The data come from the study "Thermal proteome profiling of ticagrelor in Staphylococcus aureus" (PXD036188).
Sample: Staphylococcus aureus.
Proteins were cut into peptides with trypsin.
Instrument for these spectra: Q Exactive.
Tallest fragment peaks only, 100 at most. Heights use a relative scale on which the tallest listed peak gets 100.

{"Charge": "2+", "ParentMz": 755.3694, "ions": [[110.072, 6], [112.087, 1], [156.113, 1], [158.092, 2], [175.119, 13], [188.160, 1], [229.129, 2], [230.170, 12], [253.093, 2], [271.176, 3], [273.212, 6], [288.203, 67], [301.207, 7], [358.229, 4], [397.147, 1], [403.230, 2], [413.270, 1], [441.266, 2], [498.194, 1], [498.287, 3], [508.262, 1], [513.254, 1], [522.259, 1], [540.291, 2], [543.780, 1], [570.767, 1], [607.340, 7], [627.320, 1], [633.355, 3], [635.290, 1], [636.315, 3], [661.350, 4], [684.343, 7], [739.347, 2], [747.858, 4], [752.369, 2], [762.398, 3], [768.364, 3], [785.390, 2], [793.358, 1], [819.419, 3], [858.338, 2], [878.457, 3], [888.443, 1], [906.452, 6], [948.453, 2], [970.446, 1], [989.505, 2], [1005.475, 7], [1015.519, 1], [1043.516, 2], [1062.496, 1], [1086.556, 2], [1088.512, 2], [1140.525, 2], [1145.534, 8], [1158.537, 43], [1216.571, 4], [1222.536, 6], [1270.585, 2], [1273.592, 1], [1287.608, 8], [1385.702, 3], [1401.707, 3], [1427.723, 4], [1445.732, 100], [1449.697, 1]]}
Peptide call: [TMT6plex]-AGM[Oxidation]GYTGSHDLR - 99%
Modified residues: a TMT 6/10/11-plex tag on the N-terminus and oxidation on M3 | Chemical formula: C60[13C]4H101N18[15N]O21S | Share of listed intensity explained: 57% | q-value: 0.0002 | Protein: Inosine-5'-monophosphate dehydrogenase (guaB, P65169) | Position in protein: 442-453
Labelled peaks: {"y2": 288.20, "b10-CH4SO": 1158.54, "y1": 175.12, "whole tag": 230.17, "y11-CH4SO": 1145.53, "y9": 1005.48, "y6": 684.34, "b1": 301.21, "a1": 273.21, "b8-CH4SO": 906.45, "immonium H": 110.07, "b10": 1222.54, "b5-CH4SO": 661.35, "b2": 358.23, "b6-CH4SO": 762.40, "b7-CH4SO": 819.42, "y2-NH3": 271.18, "y7-NH3": 768.36, "b4-CH4SO": 498.29, "b3-CH4SO": 441.27, "y10-CH4SO": 1088.51, "y7": 785.39, "y1-NH3": 158.09, "b9-CH4SO": 1043.52, "y4": 540.29, "y3": 403.23, "y8": 948.45, "b8": 970.45, "immonium R-NH3": 112.09, "y5": 627.32, "int(GSHD)": 397.15}